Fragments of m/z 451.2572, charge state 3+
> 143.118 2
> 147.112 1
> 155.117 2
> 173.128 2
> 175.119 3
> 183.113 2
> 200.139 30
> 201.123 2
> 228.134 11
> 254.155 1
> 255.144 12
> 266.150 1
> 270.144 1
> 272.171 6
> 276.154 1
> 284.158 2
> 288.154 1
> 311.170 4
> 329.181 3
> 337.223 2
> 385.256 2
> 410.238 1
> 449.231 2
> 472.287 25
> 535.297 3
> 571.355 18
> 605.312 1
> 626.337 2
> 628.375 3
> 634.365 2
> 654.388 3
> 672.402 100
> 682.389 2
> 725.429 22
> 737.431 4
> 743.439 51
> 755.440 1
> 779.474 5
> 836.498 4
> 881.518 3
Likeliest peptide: AVHK(+27.99)AVLTIDEK 0.15 or (+27.99)-AVHKAVLTIDEK 0.15 or something unlisted 0.70
What each peak is under the best match:
> 143.118 2 [a2]
> 147.112 1 [y1]
> 155.117 2 [?]
> 173.128 2 [?]
> 175.119 3 [?]
> 183.113 2 [?]
> 200.139 30 [?]
> 201.123 2 [?]
> 228.134 11 [?]
> 254.155 1 [?]
> 255.144 12 [?]
> 266.150 1 [?]
> 270.144 1 [?]
> 272.171 6 [?]
> 276.154 1 [y2]
> 284.158 2 [?]
> 288.154 1 [?]
> 311.170 4 [?]
> 329.181 3 [?]
> 337.223 2 [?]
> 385.256 2 [?]
> 410.238 1 [?]
> 449.231 2 [?]
> 472.287 25 [b9-H2O(2+)]
> 535.297 3 [b5]
> 571.355 18 [?]
> 605.312 1 [y5]
> 626.337 2 [?]
> 628.375 3 [?]
> 634.365 2 [b6]
> 654.388 3 [?]
> 672.402 100 [?]
> 682.389 2 [?]
> 725.429 22 [?]
> 737.431 4 [?]
> 743.439 51 [?]
> 755.440 1 [?]
> 779.474 5 [?]
> 836.498 4 [?]
> 881.518 3 [?]

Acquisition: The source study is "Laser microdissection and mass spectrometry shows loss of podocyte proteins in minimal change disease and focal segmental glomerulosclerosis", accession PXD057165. Taxon: Homo sapiens. The protease here was trypsin. For these measurements the instrument was Q Exactive.